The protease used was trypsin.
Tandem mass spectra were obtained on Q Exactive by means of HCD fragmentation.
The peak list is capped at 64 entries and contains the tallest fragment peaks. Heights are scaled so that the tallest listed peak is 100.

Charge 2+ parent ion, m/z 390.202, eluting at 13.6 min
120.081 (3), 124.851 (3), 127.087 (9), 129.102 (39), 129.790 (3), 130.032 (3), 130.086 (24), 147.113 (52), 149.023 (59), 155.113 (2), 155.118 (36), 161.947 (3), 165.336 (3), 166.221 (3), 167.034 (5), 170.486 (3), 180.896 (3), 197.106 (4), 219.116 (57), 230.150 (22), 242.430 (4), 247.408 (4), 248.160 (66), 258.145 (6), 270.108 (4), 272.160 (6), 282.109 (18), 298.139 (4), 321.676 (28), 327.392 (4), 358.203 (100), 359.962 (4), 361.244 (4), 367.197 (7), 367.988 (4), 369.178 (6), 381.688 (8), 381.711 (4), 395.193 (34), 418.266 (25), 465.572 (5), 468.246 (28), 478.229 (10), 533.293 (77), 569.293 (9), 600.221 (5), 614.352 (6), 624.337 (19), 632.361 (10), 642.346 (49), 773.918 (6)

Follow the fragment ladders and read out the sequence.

The neutral mass calculated from the precursor m/z 390.202 and charge 2+ is 778.389 Da.

Beginning at water plus a proton (19.018), read the y ions from the C-terminus:
y1 147.113: +128.095 = K
y2 248.160: +101.047 = T
y3 361.244: +113.084 = L/I
y4 418.266: +57.022 = G
y5 533.293: +115.027 = D
y6 632.361: +99.068 = V
Gap between the last y ion and the whole peptide (MH+): 147.04 = M(+15.99)

Calculated mass 778.389 Da; matched peptide M(+15.99)VDGLTK. These steps cannot tell L from I.

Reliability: 0.99
Fragment matches: {"y1": 147.113, "y2": 248.160, "y3": 361.244, "y4": 418.266, "y5": 533.293, "y6": 632.361, "y1-H2O": 129.102, "y1-NH3": 130.086, "y2-H2O": 230.150, "y5-H2O 2+": 258.145, "y6-H2O": 614.352, "b3-CH4SO": 298.139, "b5-CH4SO": 468.246, "b6-CH4SO": 569.293, "a2": 219.116, "prec-CH4SO 2+": 358.203, "prec-NH3 2+": 381.688, "internal GLT": 272.160}